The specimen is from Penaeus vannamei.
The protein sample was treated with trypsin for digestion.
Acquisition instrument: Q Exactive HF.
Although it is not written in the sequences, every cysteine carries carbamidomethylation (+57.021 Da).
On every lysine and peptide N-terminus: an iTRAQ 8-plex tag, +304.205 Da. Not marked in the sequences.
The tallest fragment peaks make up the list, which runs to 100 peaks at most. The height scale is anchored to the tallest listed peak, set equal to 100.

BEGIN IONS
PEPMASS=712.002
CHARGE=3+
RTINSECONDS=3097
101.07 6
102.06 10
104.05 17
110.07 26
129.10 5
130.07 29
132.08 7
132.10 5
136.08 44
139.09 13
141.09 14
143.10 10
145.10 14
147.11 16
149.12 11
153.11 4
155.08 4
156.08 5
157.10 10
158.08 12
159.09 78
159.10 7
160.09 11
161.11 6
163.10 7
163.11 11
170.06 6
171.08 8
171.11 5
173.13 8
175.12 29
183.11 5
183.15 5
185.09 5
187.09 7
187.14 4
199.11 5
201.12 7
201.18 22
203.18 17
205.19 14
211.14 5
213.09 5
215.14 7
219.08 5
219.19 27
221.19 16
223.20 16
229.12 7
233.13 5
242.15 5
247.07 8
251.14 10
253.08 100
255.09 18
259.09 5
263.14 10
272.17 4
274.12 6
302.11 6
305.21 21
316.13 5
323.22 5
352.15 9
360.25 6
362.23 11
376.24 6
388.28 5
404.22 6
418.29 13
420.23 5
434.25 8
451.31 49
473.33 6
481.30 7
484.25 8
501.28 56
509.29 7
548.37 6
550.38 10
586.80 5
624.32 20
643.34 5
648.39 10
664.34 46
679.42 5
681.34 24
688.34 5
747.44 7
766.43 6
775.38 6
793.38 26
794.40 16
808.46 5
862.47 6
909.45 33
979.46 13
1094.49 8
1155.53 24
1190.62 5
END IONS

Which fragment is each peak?
y1 175.12; y3 404.22; y4 501.28; y4++ 251.14; y5 664.34; y6 793.38; y7 979.46; y8 1094.49; b1 362.23; b2 509.29; b3 624.32; b4 681.34; b6 909.45; b8 1155.53; y4-NH3 484.25; y6-H2O 775.38; imm Q 101.07; imm E 102.06; imm M 104.05; imm Y 136.08; imm W 159.09

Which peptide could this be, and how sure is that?
GFDGLDMDWEYPTQR
Match confidence: confident

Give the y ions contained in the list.
y1, y3, y4, y5, y6, y7 and y8.

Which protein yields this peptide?
Chitinase (C7M84_014271, A0A423STZ3), residues 167 to 181; the same sequence is also encoded elsewhere (other genes: 7).

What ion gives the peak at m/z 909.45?
m/z 909.45: b6, the first 6 residues (GFDGLD), charge 1+.

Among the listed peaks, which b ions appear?
b1, b2, b3, b4, b6 and b8.